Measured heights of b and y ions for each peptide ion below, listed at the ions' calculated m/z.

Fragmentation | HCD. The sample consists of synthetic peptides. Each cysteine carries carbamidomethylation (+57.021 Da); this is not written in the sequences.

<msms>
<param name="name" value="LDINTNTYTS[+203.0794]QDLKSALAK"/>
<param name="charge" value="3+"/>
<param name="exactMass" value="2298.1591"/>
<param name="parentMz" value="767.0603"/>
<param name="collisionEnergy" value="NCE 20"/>
<mass_to_charge>229.118 342.202 456.245 557.293 632.343 682.867 764.399 814.923 871.944 922.468 979.489 1036.031 1093.545</mass_to_charge>
<i>30 20 17 16 4 10 15 22 52 56 100 49 23</i>
<ann>"b2" "b3" "b4" "b5" "y10 2+" "y11 2+" "y12 2+" "y13 2+" "y14 2+" "y15 2+" "y16 2+" "y17 2+" "y18 2+"</ann>
</msms>

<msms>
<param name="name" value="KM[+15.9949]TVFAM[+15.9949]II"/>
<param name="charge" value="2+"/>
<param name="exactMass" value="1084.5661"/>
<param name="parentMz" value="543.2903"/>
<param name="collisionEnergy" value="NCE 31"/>
<mass_to_charge>132.102 245.186 276.138 312.165 347.683 377.185 392.221 421.201 476.254 623.322 694.359 841.395 954.479</mass_to_charge>
<i>16 27 3 3 19 1 3 17 11 23 100 69 11</i>
<ann>"y1" "y2" "b2" "b5 2+" "b6 2+" "b3" "y3" "b7 2+" "b4" "b5" "b6" "b7" "b8"</ann>
</msms>

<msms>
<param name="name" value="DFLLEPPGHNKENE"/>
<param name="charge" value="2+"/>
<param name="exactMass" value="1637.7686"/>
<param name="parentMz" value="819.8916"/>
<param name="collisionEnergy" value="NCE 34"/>
<mass_to_charge>148.060 262.103 263.103 376.187 414.186 462.712 489.271 511.239 519.241 618.313 624.822 633.284 688.844 762.378 770.343 827.364 924.417 1021.470 1150.512 1263.596</mass_to_charge>
<i>12 3 100 93 2 6 11 36 2 3 3 7 2 5 8 11 22 98 4 3</i>
<ann>"y1" "y2" "b2" "b3" "y7 2+" "y8 2+" "b4" "y9 2+" "y4" "b5" "b11 2+" "y5" "y12 2+" "y13 2+" "y6" "y7" "y8" "y9" "y10" "y11"</ann>
</msms>